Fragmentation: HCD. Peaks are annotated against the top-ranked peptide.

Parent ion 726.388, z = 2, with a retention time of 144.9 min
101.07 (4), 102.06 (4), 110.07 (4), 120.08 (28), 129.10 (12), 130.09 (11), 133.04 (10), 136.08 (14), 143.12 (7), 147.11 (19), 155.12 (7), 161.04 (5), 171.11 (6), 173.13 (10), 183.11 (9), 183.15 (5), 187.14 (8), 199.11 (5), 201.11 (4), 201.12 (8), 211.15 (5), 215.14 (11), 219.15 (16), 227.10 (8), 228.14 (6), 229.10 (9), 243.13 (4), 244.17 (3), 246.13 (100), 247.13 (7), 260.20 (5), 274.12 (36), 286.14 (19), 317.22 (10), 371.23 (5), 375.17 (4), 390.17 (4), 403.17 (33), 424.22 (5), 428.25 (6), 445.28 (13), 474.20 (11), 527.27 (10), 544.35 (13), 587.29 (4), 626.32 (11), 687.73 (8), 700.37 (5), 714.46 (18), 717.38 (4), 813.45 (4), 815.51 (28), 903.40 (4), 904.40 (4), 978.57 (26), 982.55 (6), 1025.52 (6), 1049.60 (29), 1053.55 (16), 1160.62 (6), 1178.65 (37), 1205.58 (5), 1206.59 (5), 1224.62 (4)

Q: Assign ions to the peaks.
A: 147.11 -> y1; 260.20 -> y2; 317.22 -> y3; 445.28 -> y4; 544.35 -> y5; 714.46 -> y7; 815.51 -> y8; 978.57 -> y9; 1049.60 -> y10; 1178.65 -> y11; 274.12 -> b2; 403.17 -> b3; 474.20 -> b4; 129.10 -> y1-H2O; 130.09 -> y1-NH3; 428.25 -> y4-NH3; 133.04 -> a1; 246.13 -> a2; 375.17 -> a3; 717.38 -> prec-H2O^2; 143.12 -> internal-GI-CO; 171.11 -> internal-GI; 215.14 -> internal-LE-CO; 228.14 -> internal-VQ; 243.13 -> internal-LE; 371.23 -> internal-TGIV; 101.07 -> imm(Q); 102.06 -> imm(E); 136.08 -> imm(Y)

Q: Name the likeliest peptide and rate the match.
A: C[Carbamidomethyl]LEAYTGIVQGLK
Match confidence: very strong, 99%

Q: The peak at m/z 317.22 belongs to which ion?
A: m/z 317.22 is due to y3, that is, the last 3 residues (GLK), charge 1+.

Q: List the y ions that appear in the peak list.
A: y1, y2, y3, y4, y5, y7, y8, y9, y10 and y11.

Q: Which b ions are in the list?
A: b2, b3 and b4.